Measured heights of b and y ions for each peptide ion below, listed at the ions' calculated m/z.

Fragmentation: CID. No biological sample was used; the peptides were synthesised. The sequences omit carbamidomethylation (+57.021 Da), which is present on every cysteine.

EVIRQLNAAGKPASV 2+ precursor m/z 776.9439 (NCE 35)
373.208 27 y4
498.303 4 b4
501.303 4 y5
558.325 9 y6
590.844 2 b11^2
606.346 2 y12^2
626.362 3 b5
629.362 6 y7
639.370 7 b12^2
662.888 4 y13^2
674.888 7 b13^2
700.399 7 y8
712.423 6 y14^2
718.404 5 b14^2
739.446 12 b6
814.442 3 y9
853.489 13 b7
924.526 18 b8
927.526 1 y10
995.563 39 b9
1052.585 26 b10
1055.584 2 y11
1180.680 100 b11
1211.686 1 y12

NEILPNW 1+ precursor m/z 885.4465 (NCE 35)
319.140 3 y2
357.177 7 b3
416.193 100 y3
470.261 9 b4
529.277 19 y4
567.314 1 b5
642.361 4 y5
681.357 8 b6

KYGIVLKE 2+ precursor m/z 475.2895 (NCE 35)
148.060 11 y1
231.639 1 b4^2
276.155 23 y2
292.166 10 b2
337.715 2 b6^2
389.239 17 y3
401.763 15 b7^2
411.242 20 y7^2
462.271 13 b4
488.308 13 y4
561.340 25 b5
601.392 2 y5
658.413 45 y6
674.424 100 b6
802.519 33 b7
821.477 85 y7

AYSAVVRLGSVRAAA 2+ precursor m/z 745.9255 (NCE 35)
235.108 2 b2
322.140 4 b3
388.230 3 y4
393.177 3 b4
450.772 2 y9^2
487.299 3 y5
492.245 5 b5
500.307 2 y10^2
502.780 1 b10^2
549.841 3 y11^2
552.314 4 b11^2
574.331 6 y6
585.359 6 y12^2
591.314 3 b6
628.875 5 y13^2
630.365 44 b12^2
631.352 29 y7
665.883 8 b13^2
701.402 15 b14^2
710.407 100 y14^2
747.415 2 b7
860.499 5 b8
900.537 3 y9
917.520 5 b9
999.606 2 y10
1004.552 5 b10
1103.621 8 b11

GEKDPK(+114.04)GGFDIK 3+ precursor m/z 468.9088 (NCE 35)
147.113 2 y1
187.071 6 b2
260.197 35 y2
261.650 4 y4^2
315.166 5 b3
385.196 19 b6^2
413.706 3 b7^2
430.193 65 b4
439.740 3 y7^2
442.217 2 b8^2
488.267 100 y8^2
515.751 2 b9^2
522.292 1 y4
527.246 1 b5
545.780 2 y9^2
573.265 54 b10^2
579.314 4 y5
609.828 30 y10^2
629.807 3 b11^2
636.335 27 y6